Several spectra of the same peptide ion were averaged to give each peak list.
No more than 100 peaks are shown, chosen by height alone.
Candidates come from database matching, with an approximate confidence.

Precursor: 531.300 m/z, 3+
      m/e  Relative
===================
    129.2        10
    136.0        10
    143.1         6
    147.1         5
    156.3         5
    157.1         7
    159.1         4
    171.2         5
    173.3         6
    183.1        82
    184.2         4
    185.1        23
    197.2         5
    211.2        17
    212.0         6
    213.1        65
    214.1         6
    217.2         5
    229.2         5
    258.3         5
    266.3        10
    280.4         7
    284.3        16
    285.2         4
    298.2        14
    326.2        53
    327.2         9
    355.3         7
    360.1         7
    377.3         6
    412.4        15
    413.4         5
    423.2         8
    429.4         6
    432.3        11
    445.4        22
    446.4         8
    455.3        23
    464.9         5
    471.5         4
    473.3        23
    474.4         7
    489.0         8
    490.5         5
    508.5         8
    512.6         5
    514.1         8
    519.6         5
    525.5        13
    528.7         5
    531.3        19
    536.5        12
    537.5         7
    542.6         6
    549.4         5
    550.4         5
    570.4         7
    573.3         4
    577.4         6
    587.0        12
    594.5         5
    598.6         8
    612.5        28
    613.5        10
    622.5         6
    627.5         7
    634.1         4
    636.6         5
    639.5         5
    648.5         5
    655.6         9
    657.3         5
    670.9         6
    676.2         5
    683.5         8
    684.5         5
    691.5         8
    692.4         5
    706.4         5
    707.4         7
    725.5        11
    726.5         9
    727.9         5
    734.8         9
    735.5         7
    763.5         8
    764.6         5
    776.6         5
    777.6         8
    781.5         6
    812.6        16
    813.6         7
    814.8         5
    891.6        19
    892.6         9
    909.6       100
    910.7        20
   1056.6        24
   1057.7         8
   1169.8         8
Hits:
#1 PIPDIFPSLSLGAHK (98%)
Formula: C75H118N18O20
Explained intensity: 44%
Cleavages seen: 10 of 14
Fragment assignments:
284.3: y2
355.3: y3
412.4: y4
612.5: y6
725.5: y7
812.6: y8
909.6: y9
455.3: y9²⁺
1056.6: y10
1169.8: y11
691.5: y13²⁺
211.2: b2
423.2: b4
536.5: b5
683.5: b6
129.2: y1-H2O
266.3: y2-H2O
891.6: y9-H2O
183.1: a2
280.4: a3
508.5: a5 or y5-NH3
413.4: y4+i
613.5: y6+i
813.6: y8+i
892.6: y9-H2O+i
910.7: y9+i
1057.7: y10+i

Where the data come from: Sample source (organism): Zea mays. Fragmentation was done with HCD. The fragment scans are low resolution (about ±0.5 m/z).